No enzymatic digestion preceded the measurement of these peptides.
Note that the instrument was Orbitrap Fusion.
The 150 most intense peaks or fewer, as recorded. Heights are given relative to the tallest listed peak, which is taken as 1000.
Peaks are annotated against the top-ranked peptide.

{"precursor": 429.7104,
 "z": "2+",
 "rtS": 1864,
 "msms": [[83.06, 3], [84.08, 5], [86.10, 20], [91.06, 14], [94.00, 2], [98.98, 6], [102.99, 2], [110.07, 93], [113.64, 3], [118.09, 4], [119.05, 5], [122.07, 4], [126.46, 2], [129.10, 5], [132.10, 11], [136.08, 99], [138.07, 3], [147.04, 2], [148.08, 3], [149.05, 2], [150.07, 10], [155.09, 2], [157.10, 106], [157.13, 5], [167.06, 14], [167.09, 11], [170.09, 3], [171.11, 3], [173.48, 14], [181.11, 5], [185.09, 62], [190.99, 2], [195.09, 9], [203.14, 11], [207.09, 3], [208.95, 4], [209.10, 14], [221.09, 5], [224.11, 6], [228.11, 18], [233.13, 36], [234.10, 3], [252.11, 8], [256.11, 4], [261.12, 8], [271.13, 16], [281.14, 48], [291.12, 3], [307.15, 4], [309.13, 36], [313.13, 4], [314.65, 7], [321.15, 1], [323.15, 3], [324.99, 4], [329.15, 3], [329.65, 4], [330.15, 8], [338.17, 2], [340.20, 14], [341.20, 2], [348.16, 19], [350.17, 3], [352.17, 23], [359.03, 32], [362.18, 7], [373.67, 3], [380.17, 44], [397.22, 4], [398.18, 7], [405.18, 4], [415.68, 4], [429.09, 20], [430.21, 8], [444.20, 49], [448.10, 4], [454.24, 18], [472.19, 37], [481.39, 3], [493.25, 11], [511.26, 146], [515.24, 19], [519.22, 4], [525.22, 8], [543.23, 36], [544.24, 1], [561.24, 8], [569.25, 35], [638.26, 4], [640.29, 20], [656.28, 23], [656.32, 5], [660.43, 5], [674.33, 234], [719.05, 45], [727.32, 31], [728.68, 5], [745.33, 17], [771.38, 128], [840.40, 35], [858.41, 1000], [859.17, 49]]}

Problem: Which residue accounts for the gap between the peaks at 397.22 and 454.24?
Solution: The gap equals 57.02 and corresponds to glycine (G), which has a residue mass of 57.02.

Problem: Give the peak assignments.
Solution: 86.10 [imm. L/I], 110.07 [imm. H], 132.10 [y1], 136.08 [imm. Y], 157.10 [a2], 185.09 [b2], 203.14 [y2], 252.11 [internal-GGH], 309.13 [internal-GGGH], 323.15 [internal-GGHA], 330.15 [b3-H2O], 340.20 [y3], 341.20 [y3 13C], 348.16 [b3], 397.22 [y4], 405.18 [b4], 454.24 [y5], 511.26 [y6], 519.22 [b6], 569.25 [internal-PYGGGH], 638.26 [b7-H2O], 656.28 [b7], 674.33 [y7], 727.32 [b8], 771.38 [y8], 858.41 [parent]

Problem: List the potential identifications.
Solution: SPYGGGHAL, confident

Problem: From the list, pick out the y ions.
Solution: y1, y2, y3, y4, y5, y6, y7 and y8.